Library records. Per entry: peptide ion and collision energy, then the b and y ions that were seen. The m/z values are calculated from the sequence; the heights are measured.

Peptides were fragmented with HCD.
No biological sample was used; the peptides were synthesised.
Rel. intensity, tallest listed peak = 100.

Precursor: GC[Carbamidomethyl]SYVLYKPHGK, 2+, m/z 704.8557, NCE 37
147.113 3 y1
204.134 16 y2
218.059 30 b2
305.091 24 b3
341.193 24 y3
438.246 100 y4
468.155 2 b4
566.341 18 y5
567.223 3 b5
596.330 2 y10^2
729.404 30 y6
842.488 36 y7
941.557 21 y8
1104.620 5 y9
1191.652 3 y10

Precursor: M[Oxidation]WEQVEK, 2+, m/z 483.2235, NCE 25
147.113 24 y1
276.155 19 y2
334.122 20 b2
375.224 13 y3
463.165 11 b3
503.282 26 y4
591.223 9 b4
632.325 100 y5
690.292 7 b5
818.404 31 y6

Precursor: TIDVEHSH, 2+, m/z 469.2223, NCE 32
156.077 15 y1
215.139 23 b2
243.109 22 y2
304.643 3 y5^2
330.166 14 b3
362.156 16 y6^2
380.168 29 y3
418.698 5 y7^2
509.210 18 y4
608.279 20 y5
723.306 100 y6
836.390 3 y7